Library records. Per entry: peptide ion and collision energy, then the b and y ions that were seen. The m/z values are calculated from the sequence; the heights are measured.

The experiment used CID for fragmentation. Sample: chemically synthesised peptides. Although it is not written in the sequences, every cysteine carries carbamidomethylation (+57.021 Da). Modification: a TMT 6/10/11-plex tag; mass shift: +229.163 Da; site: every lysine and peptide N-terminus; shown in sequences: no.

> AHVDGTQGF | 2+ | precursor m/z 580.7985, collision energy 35
301.207   1.0 "b1"
326.684   5.0 "b4++"
351.166   4.0 "y3"
355.195   6.0 "b5++"
405.719   10.0 "b6++"
438.266   10.0 "b2"
452.214   7.0 "y4"
469.748   54.0 "b7++"
498.259   100.0 "b8++"
509.235   4.0 "y5"
537.335   15.0 "b3"
624.262   3.0 "y6"
652.362   14.0 "b4"
709.383   5.0 "b5"
723.331   2.0 "y7"
810.431   15.0 "b6"
938.489   2.0 "b7"
995.511   2.0 "b8"

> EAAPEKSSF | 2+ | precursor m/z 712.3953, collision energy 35
359.213   36.0 "b1"
430.250   46.0 "b2"
462.255   2.0 "y6++"
501.287   62.0 "b3"
542.824   27.0 "b6++"
586.340   25.0 "b7++"
598.340   3.0 "b4"
629.856   35.0 "b8++"
697.408   34.0 "y4"
727.382   16.0 "b5"
826.451   3.0 "y5"
923.504   100.0 "y6"
994.541   32.0 "y7"
1065.578   38.0 "y8"

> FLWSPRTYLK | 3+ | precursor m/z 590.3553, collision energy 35
376.276   80.9 "y1"
377.239   57.3 "b1"
455.290   4.5 "y5++"
489.360   71.9 "y2"
490.323   59.6 "b2"
503.816   43.8 "y6++"
508.798   61.8 "b6++"
547.332   20.2 "y7++"
559.321   19.1 "b7++"
640.853   83.2 "b8++"
652.423   49.4 "y3"
676.402   47.2 "b3"
696.914   62.9 "y9++"
697.395   100.0 "b9++"
753.471   79.8 "y4"
763.434   88.8 "b4"
860.487   3.4 "b5"
1006.625   2.2 "y6"
1093.657   2.2 "y7"
1280.699   2.2 "b8"

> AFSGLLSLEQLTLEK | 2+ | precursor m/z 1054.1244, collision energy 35
301.207   9.2 "b1"
376.276   63.1 "y1"
448.276   27.6 "b2"
505.318   50.0 "y2"
535.308   26.3 "b3"
545.321   1.3 "y7++"
592.329   60.5 "b4"
601.863   2.6 "y8++"
618.402   39.5 "y3"
645.379   2.6 "y9++"
701.921   7.9 "y10++"
705.413   97.4 "b5"
719.450   68.4 "y4"
758.463   2.6 "y11++"
818.497   100.0 "b6"
830.490   2.6 "y13++"
832.534   42.1 "y5"
905.529   63.1 "b7"
960.593   50.0 "y6"
1018.613   25.0 "b8"
1089.635   52.6 "y7"
1147.656   44.7 "b9"
1202.719   34.2 "y8"
1275.715   26.3 "b10"
1289.751   67.1 "y9"
1388.799   23.7 "b11"
1402.835   31.6 "y10"
1489.846   9.2 "b12"
1515.920   3.9 "y11"
1572.941   7.9 "y12"
1602.930   2.6 "b13"
1659.973   6.6 "y13"
1731.973   9.2 "b14"
1807.041   2.6 "y14"

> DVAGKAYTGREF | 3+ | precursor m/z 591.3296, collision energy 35
345.197   29.0 "b1"
444.266   16.1 "b2"
451.230   8.1 "y3"
465.295   25.8 "b5++"
500.813   32.3 "b6++"
508.251   6.5 "y4"
515.303   9.7 "b3"
572.324   4.8 "b4"
600.832   3.2 "y8++"
609.299   6.5 "y5"
629.343   12.9 "y9++"
632.869   27.4 "b8++"
661.379   24.2 "b9++"
664.862   32.3 "y10++"
714.396   100.0 "y11++"
772.362   48.4 "y6"
843.400   9.7 "y7"

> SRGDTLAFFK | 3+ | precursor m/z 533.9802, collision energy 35
237.155   4.0 "b2++"
262.176   2.0 "y2++"
265.666   1.0 "b3++"
317.202   1.0 "b1"
323.180   100.0 "b4++"
335.710   3.0 "y3++"
373.703   14.0 "b5++"
376.276   33.0 "y1"
430.245   24.0 "b6++"
465.764   60.0 "b7++"
473.303   1.0 "b2"
523.344   46.0 "y2"
539.298   9.0 "b8++"
612.832   15.0 "b9++"
645.352   2.0 "b4"
670.413   31.0 "y3"
741.450   16.0 "y4"
746.399   1.0 "b5"
854.534   4.0 "y5"
859.484   4.0 "b6"
930.521   8.0 "b7"
955.581   23.0 "y6"
1077.589   3.0 "b8"

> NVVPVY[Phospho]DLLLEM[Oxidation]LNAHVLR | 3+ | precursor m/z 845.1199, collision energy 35
288.203   12.0 "y2"
344.213   9.0 "b1"
355.209   1.0 "y6++"
387.271   15.0 "y3"
411.751   2.0 "y7++"
443.282   28.0 "b2"
485.269   7.0 "y8++"
524.330   39.0 "y4"
542.350   100.0 "b3"
549.790   16.0 "y9++"
595.367   25.0 "y5"
606.332   38.0 "y10++"
639.403   2.0 "b4"
662.874   35.0 "y11++"
709.410   41.0 "y6"
719.416   20.0 "y12++"
738.471   13.0 "b5"
776.929   4.0 "y13++"
822.494   32.0 "y7"
898.444   2.0 "y14++"
969.530   15.0 "y8"
981.501   6.0 "b6"
1046.039   3.0 "y17++"
1074.044   2.0 "b16++"
1095.573   3.0 "y18++"
1096.528   52.0 "b7"
1098.572   73.0 "y9"
1123.578   5.0 "b17++"
1180.120   2.0 "b18++"
1209.612   18.0 "b8"
1211.656   34.0 "y10"
1322.696   17.0 "b9"
1324.741   30.0 "y11"
1435.780   4.0 "b10"
1437.825   11.0 "y12"
1564.823   3.0 "b11"

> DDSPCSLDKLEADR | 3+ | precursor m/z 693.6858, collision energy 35
345.197   6.0 "b1"
361.183   9.0 "y3"
460.224   36.0 "b2"
480.787   59.0 "y6++"
490.226   2.0 "y4"
538.301   4.0 "y7++"
547.256   9.0 "b3"
594.843   1.0 "y8++"
603.310   3.0 "y5"
638.359   3.0 "y9++"
718.374   3.0 "y10++"
738.874   10.0 "b9++"
766.901   9.0 "y11++"
795.416   11.0 "b10++"
804.340   4.0 "b5"
810.417   38.0 "y12++"
859.937   25.0 "b11++"
867.930   12.0 "y13++"
891.372   2.0 "b6"
895.456   6.0 "b12++"
952.969   100.0 "b13++"
960.568   8.0 "y6"
1004.456   2.0 "b7"
1075.594   1.0 "y7"
1119.483   23.0 "b8"